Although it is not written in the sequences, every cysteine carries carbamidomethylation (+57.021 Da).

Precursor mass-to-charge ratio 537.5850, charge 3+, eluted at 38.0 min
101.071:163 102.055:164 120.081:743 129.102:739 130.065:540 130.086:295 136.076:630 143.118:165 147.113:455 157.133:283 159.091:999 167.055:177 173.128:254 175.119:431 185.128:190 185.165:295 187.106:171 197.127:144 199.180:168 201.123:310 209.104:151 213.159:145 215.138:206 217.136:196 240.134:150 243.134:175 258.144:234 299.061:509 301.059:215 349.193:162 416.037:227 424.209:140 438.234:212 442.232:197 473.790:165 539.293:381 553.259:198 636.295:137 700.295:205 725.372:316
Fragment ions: 147.113 = y1 +K; 438.234 = y3 +YQ; 553.259 = y4 +D; 700.295 = y5 +M[Oxidation]; 539.293 = b5; 725.372 = b6 +W; 130.086 = y1-NH3; 258.144 = y2-NH3; 636.295 = y5-CH4SO; 129.102 = a2; 101.071 = Imm-Q; 102.055 = Imm-E; 136.076 = Imm-Y; 159.091 = Imm-W
Rank 1: VGRPEWWM[Oxidation]DYQK (almost certain, 99%)
Modifications: oxidation on M8
Backbone bonds with an ion: 6 of 11
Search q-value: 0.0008
Protein match: Proenkephalin-A (PENK, P01210)
Position in protein: 217-228
Taxon: Homo sapiens
Order taken from the database: V1-E5, Y10-Q11

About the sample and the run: Derived from Homo sapiens. Conditions of this sample: material: dental calculus; extract: EDTA demineralization, FASP tryptic digest. The digestion used trypsin. The instrument used was Q Exactive HF.